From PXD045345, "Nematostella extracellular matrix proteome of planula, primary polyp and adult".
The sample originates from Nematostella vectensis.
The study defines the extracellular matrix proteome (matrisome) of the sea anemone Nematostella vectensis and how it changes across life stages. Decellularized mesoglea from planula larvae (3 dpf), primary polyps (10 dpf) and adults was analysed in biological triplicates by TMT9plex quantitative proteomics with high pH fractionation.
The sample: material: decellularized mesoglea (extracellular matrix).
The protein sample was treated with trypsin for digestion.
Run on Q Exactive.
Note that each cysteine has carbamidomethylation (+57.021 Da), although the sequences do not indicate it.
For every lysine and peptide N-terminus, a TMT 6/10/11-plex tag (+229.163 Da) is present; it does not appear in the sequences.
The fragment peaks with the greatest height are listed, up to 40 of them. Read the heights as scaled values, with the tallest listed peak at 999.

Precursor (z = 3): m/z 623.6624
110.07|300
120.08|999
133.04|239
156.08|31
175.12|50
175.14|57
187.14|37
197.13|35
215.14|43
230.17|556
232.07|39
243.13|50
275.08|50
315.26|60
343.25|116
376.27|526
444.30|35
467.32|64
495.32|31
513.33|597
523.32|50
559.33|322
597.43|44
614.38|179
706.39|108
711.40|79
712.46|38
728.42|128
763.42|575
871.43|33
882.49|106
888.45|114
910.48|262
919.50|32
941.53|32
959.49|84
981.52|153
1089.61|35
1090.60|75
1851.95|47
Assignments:
mz,ion
110.07,immonium H
120.08,immonium F
133.04,immonium C(cam)
230.17,intact tag
232.07,int(AC)
275.08,int(CN)
315.26,a1
343.25,b1
376.27,y1
444.30,b2
495.32,y2-H2O
513.33,y2
559.33,b3
614.38,y3
706.39,b4
711.40,y4-NH3
728.42,y4
763.42,b5
871.43,y5-NH3
882.49,a6
888.45,y5
910.48,b6
959.49,y6
981.52,b7
First choice: ITDFGFACNTHK (prob. 0.99)
Mods: only the fixed ones | Molecular formula: C78[13C]8H131N19[15N]2O23S | Calculated monoisotopic mass: 1867.9656 Da | Precursor error: -0.1 ppm | Bond coverage: 11 of 11 | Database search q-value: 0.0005 | Source protein: non-specific serine/threonine protein kinase (NEMVEDRAFT_v1g85087, A7RKT6) | Location: 147-158 | Protein's organism: Nematostella vectensis | Order not fixed by the main ion series: none